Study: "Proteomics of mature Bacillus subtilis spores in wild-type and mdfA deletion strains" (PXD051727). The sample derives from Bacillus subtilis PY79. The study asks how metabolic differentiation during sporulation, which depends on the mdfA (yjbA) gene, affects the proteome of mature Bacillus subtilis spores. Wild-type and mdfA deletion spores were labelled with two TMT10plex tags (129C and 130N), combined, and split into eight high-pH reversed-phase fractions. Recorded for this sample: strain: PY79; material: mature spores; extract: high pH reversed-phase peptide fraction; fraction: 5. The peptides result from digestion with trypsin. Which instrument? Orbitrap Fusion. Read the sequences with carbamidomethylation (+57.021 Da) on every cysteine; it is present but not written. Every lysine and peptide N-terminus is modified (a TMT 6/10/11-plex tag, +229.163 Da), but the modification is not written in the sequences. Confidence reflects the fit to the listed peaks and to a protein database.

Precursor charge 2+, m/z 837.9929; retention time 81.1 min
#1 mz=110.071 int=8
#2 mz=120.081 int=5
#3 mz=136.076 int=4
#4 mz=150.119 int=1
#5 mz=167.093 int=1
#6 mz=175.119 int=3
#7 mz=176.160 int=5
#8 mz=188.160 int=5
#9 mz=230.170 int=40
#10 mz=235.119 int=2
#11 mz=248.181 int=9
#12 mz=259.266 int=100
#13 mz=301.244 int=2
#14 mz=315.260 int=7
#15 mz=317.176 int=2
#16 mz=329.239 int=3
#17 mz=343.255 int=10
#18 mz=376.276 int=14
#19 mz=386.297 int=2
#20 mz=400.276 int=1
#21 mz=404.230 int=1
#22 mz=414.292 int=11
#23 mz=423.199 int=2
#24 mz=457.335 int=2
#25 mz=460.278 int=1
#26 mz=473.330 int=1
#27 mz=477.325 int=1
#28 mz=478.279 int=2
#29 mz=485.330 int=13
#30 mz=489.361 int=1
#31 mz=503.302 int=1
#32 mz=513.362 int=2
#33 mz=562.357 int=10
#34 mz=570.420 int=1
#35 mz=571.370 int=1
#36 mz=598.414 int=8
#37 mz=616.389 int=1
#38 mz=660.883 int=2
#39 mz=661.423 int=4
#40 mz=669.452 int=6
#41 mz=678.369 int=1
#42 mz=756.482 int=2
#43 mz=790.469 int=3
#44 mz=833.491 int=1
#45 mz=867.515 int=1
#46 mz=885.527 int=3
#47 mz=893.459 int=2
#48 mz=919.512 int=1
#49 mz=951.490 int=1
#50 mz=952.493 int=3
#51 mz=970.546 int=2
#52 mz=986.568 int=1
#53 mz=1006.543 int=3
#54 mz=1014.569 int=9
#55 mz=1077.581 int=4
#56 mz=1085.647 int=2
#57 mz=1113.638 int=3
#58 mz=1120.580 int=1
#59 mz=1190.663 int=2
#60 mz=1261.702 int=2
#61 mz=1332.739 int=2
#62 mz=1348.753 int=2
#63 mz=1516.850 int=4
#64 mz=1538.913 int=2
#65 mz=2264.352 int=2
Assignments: 230.170: intact tag | 315.260: a1+ | 343.255: b1+ | 376.276: y1+ | 386.297: a2+ | 414.292: b2+ | 457.335: a3+ | 485.330: b3+ | 562.357: y2+ | 570.420: a4+ | 598.414: b4+ | 661.423: y3+ | 669.452: b5+ | 756.482: b6+ | 790.469: y4+ | 867.515: b7-H2O+ | 885.527: b7+ | 919.512: y5+ | 986.568: a8+ | 1006.543: y6+ | 1014.569: b8+ | 1077.581: y7+ | 1085.647: a9+ | 1113.638: b9+ | 1190.663: y8+ | 1261.702: y9+ | 1332.739: y10+
Peptide candidates:
1. LAALASEEVWK: 99%
Calculated mass: 1673.9758 Da
Mass error: -2.7 ppm
Intensity explained: 47%
Source protein: Disulfide bond formation protein D (bdbD, O32218)
Protein's organism: Bacillus subtilis
Observed mass: 1673.971 Da